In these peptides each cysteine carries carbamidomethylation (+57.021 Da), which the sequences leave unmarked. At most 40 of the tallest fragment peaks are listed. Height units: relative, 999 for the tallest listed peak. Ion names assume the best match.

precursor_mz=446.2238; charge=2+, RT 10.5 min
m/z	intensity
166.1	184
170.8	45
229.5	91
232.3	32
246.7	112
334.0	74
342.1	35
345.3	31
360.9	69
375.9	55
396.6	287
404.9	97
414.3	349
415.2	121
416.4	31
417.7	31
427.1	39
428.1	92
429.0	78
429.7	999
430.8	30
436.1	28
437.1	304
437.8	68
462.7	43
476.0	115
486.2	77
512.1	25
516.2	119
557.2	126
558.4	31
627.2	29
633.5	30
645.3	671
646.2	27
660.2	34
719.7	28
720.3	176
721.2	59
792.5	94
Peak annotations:
ion	m/z
y3 +LGR	345.3
y5 +GN	516.2
y6 +E	645.3
y7 +M[Oxidation]	792.5
y7^2+	396.6
b6	660.2
y6-18	627.2
p-18^2+	437.1
y6 isotope	646.2
Likeliest peptide: VM[Oxidation]EGNLGR [firm]
Precursor error: +5.7 ppm
Matched intensity: 32%
Bond coverage: 5 of 7
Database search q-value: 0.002
Neutral mass: 890.433 Da
Residues the ladder does not order: G4-N5, G7-R8

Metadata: Peptides were generated by digestion with trypsin. Instrument = LTQ Orbitrap; fragmentation = CID. Fragment m/z values are accurate only to about 0.5.